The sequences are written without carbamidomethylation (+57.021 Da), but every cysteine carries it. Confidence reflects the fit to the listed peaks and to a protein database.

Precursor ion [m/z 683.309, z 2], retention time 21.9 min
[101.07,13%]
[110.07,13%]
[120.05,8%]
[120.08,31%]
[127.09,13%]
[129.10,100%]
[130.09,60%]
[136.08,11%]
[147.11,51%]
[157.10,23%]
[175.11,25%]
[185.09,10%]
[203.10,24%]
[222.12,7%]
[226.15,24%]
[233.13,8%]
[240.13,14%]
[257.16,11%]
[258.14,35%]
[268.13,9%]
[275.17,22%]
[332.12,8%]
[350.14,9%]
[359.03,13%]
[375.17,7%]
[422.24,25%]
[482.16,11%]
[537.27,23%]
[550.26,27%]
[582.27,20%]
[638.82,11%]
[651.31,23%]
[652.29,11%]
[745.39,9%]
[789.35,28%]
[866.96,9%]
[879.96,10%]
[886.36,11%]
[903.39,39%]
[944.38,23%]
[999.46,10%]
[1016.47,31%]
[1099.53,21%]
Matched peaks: 147.11 [y1 +K], 275.17 [y2 +Q], 422.24 [y3 +F], 537.27 [y4 +D], 652.29 [y5 +D], 789.35 [y6 +H], 903.39 [y7 +N], 1016.47 [y8 +I], 582.27 [y9^2 +M(+15.99)], 203.10 [b2 +TT], 350.14 [b3 +M(+15.99)], 944.38 [b8], 129.10 [y1-18], 130.09 [y1-17], 257.16 [y2-18], 258.14 [y2-17], 886.36 [y7-17], 999.46 [y8-17], 550.26 [y9-64^2], 185.09 [b2-18], 332.12 [b3-18], 175.11 [a2], 651.31 [precursor-64^2], 482.16 [int(NHDD)], 101.07 [imm Q], 110.07 [imm H], 120.08 [imm F]
Best hit: TTM(+15.99)INHDDFQK
P(correct): 99%
Modifications: oxidation on M3
Calculated mass: 1364.6031 Da
Matched intensity: 78%
Observed mass: 1364.603 Da

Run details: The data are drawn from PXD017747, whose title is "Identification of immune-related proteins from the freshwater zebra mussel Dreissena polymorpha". The sample analysed here came from Dreissena polymorpha. The proteins underwent trypsin digestion. Instrument used: Q Exactive HF.